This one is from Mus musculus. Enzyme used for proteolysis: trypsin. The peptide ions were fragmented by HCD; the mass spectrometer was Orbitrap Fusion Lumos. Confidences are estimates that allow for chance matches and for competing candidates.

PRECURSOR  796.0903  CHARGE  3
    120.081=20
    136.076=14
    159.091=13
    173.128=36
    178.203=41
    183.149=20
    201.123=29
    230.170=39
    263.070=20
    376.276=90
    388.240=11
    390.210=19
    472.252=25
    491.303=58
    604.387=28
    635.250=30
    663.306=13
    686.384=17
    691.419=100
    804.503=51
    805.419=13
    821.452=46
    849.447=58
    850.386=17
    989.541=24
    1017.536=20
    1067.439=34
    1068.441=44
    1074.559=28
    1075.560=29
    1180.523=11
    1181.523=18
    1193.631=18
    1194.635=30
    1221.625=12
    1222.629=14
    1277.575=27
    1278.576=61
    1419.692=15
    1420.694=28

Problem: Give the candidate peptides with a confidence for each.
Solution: VRTDITYPAGFM[Oxidation]DVISIDK[TMT6plex]
Estimated probability: 99%

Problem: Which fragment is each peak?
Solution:
120.081 b2-NH3²⁺
136.076 Y immonium
173.128 int. IS-CO
201.123 int. IS
230.170 whole tag
263.070 int. M[Oxidation]D
376.276 y1
472.252 b4
491.303 y2
604.387 y3
635.250 int. PAGFM[Oxidation]D
686.384 b6
691.419 y4
804.503 y5
821.452 a7
849.447 b7
989.541 a9
1017.536 b9
1074.559 b10
1075.560 b10+i
1193.631 precursor²⁺
1221.625 b11
1222.629 b11+i
1419.692 b13-CH4SO

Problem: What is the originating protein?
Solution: Small ribosomal subunit protein eS4 (Rps4x, P62702), residues 76 to 94.

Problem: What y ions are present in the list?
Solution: y1, y2, y3, y4 and y5.

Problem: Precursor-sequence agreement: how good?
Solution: The m/z should be 796.0890 in theory, so the error is +1.6 ppm.

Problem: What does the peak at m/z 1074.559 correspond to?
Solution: m/z 1074.559 is b10: the first 10 residues (VRTDITYPAG), charge 1+.